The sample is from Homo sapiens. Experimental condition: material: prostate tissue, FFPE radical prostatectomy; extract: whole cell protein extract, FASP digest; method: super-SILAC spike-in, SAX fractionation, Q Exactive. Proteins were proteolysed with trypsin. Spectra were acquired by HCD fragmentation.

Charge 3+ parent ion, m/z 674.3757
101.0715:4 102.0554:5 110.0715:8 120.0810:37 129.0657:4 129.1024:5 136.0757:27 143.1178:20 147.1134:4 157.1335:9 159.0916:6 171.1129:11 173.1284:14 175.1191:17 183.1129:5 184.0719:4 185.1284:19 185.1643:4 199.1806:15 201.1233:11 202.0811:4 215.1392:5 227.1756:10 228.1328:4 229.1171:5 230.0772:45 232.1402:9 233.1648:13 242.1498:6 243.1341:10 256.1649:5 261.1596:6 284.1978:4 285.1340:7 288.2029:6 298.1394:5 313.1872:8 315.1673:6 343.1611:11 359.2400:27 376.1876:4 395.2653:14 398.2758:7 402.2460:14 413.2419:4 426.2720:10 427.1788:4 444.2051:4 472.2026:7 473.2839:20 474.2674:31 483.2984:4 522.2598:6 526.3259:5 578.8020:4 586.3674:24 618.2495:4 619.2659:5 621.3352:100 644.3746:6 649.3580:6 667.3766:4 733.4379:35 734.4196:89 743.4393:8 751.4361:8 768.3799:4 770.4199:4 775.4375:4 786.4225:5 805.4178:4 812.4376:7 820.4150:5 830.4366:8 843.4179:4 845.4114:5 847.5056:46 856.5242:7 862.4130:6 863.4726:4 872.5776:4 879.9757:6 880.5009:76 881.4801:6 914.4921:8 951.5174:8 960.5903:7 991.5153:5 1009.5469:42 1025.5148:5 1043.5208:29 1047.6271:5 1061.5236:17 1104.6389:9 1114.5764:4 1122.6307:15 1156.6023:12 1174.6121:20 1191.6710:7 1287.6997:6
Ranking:
1) IAAGLGPSYSGSLLLFDALR (confident, 99%)
Modified residues: none
Calculated mass: 2020.0993 Da
Mass error: +2.9 ppm
Matched intensity: 56%
Bond coverage: 17 of 19
Source protein: Adenylyltransferase and sulfurtransferase MOCS3 (MOCS3, O95396)
Residues: 263-282
Neutral mass: 2020.105 Da
Annotated peaks: 621.3352 [y5+] | 734.4196 [y6+] | 847.5056 [y7+] | 120.0810 [F immonium] | 474.2674 [y4+] | 1043.5208 [b12-H2O+] | 136.0757 [Y immonium] | 359.2400 [y3+] | 143.1178 [int. GL-CO] | 1174.6121 [b13+] | 185.1284 [b2+] | 175.1191 [y1+] | 1061.5236 [b12+] | 199.1806 [int. LL-CO] | 173.1284 [int. SL-CO] | 233.1648 [int. LF-CO] | 1156.6023 [b13-H2O+] | 201.1233 [int. SL] | 171.1129 [int. GL] | 426.2720 [b5+] | 227.1756 [int. LL] | 157.1335 [a2+] | 1104.6389 [y10+] | 830.4366 [b9+] | 313.1872 [b4+] | 812.4376 [b9-H2O+] | 1191.6710 [y11+] | 960.5903 [y8+] | 398.2758 [a5+] | 1287.6997 [b14+] | 242.1498 [int. AGL] | 261.1596 [int. LF] | 288.2029 [y2+] | 649.3580 [b8-H2O+] | 256.1649 [b3+] | 183.1129 [int. SL-H2O] | 1047.6271 [y9+] | 376.1876 [int. LFD] | 228.1328 [int. GLG] | 129.0657 [int. AG] | 667.3766 [b8+] | 101.0715 [int. AG-CO] | 483.2984 [b6+]